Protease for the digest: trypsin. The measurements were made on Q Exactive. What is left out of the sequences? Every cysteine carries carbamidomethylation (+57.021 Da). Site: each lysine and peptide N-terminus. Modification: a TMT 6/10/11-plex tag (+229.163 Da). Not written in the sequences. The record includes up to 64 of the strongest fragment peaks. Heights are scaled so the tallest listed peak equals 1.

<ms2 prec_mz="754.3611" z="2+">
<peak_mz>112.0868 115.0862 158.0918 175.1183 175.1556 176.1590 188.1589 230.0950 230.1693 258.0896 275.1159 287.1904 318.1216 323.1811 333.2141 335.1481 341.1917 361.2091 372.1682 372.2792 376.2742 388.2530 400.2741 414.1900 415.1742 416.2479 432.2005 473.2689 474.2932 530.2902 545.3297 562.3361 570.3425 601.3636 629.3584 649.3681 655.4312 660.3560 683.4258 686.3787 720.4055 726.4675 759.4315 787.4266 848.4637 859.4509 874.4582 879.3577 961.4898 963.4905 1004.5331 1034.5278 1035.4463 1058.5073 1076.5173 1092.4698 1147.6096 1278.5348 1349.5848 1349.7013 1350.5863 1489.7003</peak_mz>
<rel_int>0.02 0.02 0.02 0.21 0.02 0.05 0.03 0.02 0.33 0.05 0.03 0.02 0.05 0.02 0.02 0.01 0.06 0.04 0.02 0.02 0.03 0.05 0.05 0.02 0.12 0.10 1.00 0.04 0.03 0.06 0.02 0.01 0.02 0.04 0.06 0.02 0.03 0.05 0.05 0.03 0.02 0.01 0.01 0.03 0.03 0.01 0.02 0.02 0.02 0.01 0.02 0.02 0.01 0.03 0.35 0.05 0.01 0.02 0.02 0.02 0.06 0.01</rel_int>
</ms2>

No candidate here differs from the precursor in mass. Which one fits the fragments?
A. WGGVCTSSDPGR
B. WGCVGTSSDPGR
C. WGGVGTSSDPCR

C fits best.

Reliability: 99%
Ion assignments:
- y3, 432.2005
- b9, 1076.5173
- intact tag, 230.1693
- y1, 175.1183
- y3-NH3, 415.1742
- b1, 416.2479
- b4, 629.3584
- b3, 530.2902
- a1, 388.2530
- y11, 1092.4698
- internal PC, 258.0896
- y2-NH3, 318.1216
- a4, 601.3636
- b2, 473.2689
- b5, 686.3787
- b6, 787.4266
- b9-H2O, 1058.5073
- internal PC-CO, 230.0950
- y3-H2O, 414.1900
- b7, 874.4582
- y8, 879.3577
- Imm-R-NH3, 112.0868
- y1-NH3, 158.0918
- b8, 961.4898
- a6, 759.4315
- y10, 1035.4463
- y2, 335.1481